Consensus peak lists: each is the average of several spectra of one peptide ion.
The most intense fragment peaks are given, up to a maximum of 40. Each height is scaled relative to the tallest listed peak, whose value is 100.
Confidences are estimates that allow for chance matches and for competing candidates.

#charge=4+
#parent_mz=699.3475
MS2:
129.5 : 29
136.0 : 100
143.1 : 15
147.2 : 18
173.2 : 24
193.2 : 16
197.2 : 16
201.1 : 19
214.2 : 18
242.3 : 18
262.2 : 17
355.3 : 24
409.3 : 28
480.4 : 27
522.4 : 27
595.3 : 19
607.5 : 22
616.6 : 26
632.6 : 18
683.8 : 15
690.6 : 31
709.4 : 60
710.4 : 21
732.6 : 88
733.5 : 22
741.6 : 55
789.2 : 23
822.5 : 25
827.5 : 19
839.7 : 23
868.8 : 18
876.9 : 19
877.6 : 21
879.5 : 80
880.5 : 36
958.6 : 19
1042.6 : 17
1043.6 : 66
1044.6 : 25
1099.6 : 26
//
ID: LSIGSVEHHLSAYSLTGYGLNDAFDK
Confidence in the match: secure
Modified residues: none
Chemical formula: C125H188N32O41
Theoretical neutral mass: 2793.3610 Da
Share of listed intensity explained: 72%
Backbone bonds with an ion: 13 of 25
Residues whose order the peaks leave open: L1-S2, I3-A12, Y13-S14, L15-T16
Annotation: 147.2 = y1; 262.2 = y2; 409.3 = y3; 480.4 = y4; 595.3 = y5; 709.4 = y6; 355.3 = y6++; 822.5 = y7; 879.5 = y8; 1042.6 = y9; 1099.6 = y10; 201.1 = b2; 616.6 = b12++; 741.6 = b14++; 876.9 = b17++; 958.6 = b18++; 1043.6 = b20++; 732.6 = b14-H2O++; 789.2 = b15-H2O++; 839.7 = b16-H2O++; 173.2 = a2; 136.0 = Imm-Y; 710.4 = y6 iso1; 880.5 = y8 iso1

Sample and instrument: Taxonomy: Zea mays. Precursors were fragmented using HCD. Low-resolution MS/MS; allow 0.5 m/z on fragment masses.